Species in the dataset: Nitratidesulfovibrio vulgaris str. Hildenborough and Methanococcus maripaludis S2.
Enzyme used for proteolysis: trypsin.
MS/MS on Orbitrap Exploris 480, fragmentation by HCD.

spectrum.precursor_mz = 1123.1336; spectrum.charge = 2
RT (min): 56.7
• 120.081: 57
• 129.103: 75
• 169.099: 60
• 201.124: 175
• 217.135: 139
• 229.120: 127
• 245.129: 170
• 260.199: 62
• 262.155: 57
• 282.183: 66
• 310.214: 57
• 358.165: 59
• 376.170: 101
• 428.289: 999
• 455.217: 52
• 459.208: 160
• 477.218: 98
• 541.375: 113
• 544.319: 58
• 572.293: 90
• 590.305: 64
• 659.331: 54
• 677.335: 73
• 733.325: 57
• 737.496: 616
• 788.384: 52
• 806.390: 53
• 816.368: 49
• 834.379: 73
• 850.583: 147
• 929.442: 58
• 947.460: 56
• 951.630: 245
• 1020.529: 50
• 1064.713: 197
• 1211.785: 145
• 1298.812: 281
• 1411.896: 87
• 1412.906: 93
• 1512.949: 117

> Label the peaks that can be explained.
  260.199 y2 +LK
  428.289 y4 +PA
  541.375 y5 +I
  737.496 y7 +PV
  850.583 y8 +L
  951.630 y9 +T
  1064.713 y10 +L
  1211.785 y11 +F
  1298.812 y12 +S
  1411.896 y13 +L
  1512.949 y14 +T
  229.120 b2 +DI
  358.165 b3 +E
  455.217 b4 +P
  733.325 b6 +FM
  834.379 b7 +T
  947.460 b8 +L
  129.103 y1-H2O
  816.368 b7-H2O
  929.442 b8-H2O
  201.124 a2
  169.099 internal PA
  217.135 internal PF-CO
  245.129 internal PF
  282.183 internal IPA
  310.214 internal LPV
  376.170 internal PFM
  477.218 internal PFMT
  590.305 internal PFMTL
  677.335 internal PFMTLS
  120.081 immonium F
  1412.906 y13 13C

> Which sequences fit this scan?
{"DIEPFMTLSFLTLPVIPALK": "99%"}

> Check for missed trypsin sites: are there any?
Zero missed sites.